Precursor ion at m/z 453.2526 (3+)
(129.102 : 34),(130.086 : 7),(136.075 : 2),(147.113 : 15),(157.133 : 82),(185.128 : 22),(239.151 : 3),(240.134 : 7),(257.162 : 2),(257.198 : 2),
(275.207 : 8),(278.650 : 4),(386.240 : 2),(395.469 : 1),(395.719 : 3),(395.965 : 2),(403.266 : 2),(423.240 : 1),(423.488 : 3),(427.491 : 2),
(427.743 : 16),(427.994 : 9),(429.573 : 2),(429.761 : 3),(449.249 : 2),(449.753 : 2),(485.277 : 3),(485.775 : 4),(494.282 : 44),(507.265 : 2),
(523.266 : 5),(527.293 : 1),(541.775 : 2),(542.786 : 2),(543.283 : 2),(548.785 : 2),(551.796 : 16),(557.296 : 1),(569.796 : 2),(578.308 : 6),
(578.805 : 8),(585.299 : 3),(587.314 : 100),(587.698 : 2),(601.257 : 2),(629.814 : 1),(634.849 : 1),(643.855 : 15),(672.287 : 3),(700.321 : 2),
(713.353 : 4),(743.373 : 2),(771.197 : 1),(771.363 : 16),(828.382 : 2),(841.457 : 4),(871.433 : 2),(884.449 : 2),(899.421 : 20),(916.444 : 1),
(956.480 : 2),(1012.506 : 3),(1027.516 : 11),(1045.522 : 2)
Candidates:
1. ALADEREAVQKK: 99%
Modifications: none
Elemental formula: C57H100N18O20
Precursor error: -0.1 ppm
Matched intensity: 70%
Bond coverage: 8 of 11
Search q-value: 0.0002
Precursor neutral mass: 1356.736 Da
Residues whose order the peaks leave open: R6-V9
Peak labels: y10^2 = 587.314, a2 = 157.133, y8^2 = 494.282, y1-H2O = 129.102, b2 = 185.128, y9^2 = 551.796, y11^2 = 643.855, y1 = 147.113, y2 = 275.207, y10-NH3^2 = 578.805, y1-NH3 = 130.086, y10-H2O^2 = 578.308, y7^2 = 429.761, y8-H2O^2 = 485.277, y3 = 403.266, y9-NH3^2 = 543.283, y11^3 = 429.573, y2-H2O = 257.198, y3-NH3 = 386.240, y9-H2O^2 = 542.786, internal QK = 257.162, y11-H2O^2 = 634.849

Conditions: Species in the dataset: Homo sapiens and Mus musculus. Conditions of this sample: strain: C57BL/6; material: cerebellum; genotype: wild type; extract: whole tissue lysate (8 M urea); method: Orbitrap Exploris 480. Proteins were cut into peptides with trypsin. Fragmentation was done with HCD.